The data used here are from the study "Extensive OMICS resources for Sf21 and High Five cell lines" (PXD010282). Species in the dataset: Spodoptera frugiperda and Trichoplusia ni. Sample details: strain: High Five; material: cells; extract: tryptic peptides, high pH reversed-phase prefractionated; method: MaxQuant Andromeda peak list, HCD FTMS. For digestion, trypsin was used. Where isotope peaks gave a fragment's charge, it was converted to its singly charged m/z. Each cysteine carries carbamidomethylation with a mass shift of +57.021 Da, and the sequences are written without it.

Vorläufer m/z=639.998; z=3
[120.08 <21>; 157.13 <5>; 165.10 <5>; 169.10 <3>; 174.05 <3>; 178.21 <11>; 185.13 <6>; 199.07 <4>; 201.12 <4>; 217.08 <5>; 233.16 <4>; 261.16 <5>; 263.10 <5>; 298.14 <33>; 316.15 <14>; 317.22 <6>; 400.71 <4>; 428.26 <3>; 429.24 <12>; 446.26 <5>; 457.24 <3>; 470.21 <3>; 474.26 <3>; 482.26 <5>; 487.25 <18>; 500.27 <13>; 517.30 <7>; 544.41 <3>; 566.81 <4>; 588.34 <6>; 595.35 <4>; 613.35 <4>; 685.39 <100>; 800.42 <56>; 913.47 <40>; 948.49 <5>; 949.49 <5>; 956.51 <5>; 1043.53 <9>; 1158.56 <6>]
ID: DTVIAIFDSGVDPAAEGLK
Estimated confidence: 99%
Also possible: none found
Modified residues: none
Share of listed intensity explained: 75%
Bond coverage: 14 of 18
Protein: Tripeptidyl-peptidase 2 (LOC113501996, A0A7E5WG84)
Location: 104-122
What each peak is:
Imm-F 120.08
int IA-CO 157.13
int PA 169.10
int IA 185.13
b2-H2O 199.07
int TV 201.12
b2 217.08
int FD 263.10
b3-H2O 298.14
b3 316.15
y3 317.22
y8^2 400.71
y4-H2O 428.26
b4 429.24
y4 446.26
b5-H2O 482.26
b5 500.27
y5 517.30
y6 588.34
b6-H2O 595.35
b6 613.35
y7 685.39
y8 800.42
y10 956.51
y11 1043.53
y12 1158.56